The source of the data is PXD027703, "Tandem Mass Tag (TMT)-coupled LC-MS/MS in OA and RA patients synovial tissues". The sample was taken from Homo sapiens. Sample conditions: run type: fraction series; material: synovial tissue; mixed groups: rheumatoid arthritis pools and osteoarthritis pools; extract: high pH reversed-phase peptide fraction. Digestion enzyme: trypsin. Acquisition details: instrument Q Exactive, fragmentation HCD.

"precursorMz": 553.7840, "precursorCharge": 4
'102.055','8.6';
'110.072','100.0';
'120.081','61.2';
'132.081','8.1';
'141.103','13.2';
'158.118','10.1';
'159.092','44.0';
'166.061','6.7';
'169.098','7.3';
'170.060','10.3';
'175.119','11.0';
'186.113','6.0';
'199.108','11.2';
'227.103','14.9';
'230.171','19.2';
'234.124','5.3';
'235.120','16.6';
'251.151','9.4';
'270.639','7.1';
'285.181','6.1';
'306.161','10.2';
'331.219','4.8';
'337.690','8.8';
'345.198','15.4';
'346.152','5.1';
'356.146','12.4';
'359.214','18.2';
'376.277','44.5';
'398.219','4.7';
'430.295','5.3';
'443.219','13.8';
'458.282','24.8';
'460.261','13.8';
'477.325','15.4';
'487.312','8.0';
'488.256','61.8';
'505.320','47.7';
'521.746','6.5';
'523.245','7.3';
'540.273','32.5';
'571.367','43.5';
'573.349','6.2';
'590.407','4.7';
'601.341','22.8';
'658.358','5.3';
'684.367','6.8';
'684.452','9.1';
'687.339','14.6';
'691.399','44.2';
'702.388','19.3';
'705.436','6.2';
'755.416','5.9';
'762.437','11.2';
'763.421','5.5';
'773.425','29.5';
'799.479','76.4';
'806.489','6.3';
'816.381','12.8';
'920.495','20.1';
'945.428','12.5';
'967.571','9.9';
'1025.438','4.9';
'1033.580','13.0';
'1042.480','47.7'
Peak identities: 175.119 = y1 | 306.161 = y2 | 443.219 = y3 | 540.273 = y4 | 270.639 = y4++ | 687.339 = y5 | 816.381 = y6 | 945.428 = y7 | 1042.480 = y8 | 521.746 = y8++ | 359.214 = b1 | 488.256 = b2 | 601.341 = b3 | 702.388 = b4 | 773.425 = b5 | 920.495 = b6 | 1033.580 = b7 | 523.245 = y4-NH3 | 755.416 = b5-H2O | 331.219 = a1 | 460.261 = a2 | 573.349 = a3 | 199.108 = internal PE-CO | 227.103 = internal PE | 235.120 = internal HP | 251.151 = internal LH | 356.146 = internal PEE | 398.219 = internal FLH | 102.055 = imm. E | 110.072 = imm. H | 120.081 = imm. F | 230.171 = intact tag
Best candidate: [+229.1629]-EELTAFLHPEEFPHMR 99%
Modifications: a TMT 6/10/11-plex tag on the N-terminus | Molecular formula: C98[13C]4H151N24[15N]O28S | Monoisotopic mass: 2211.0986 Da | Precursor mass error: +3.8 ppm | Explained intensity: 55% | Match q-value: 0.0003 | Organism: Homo sapiens | Order not fixed by the main ion series: none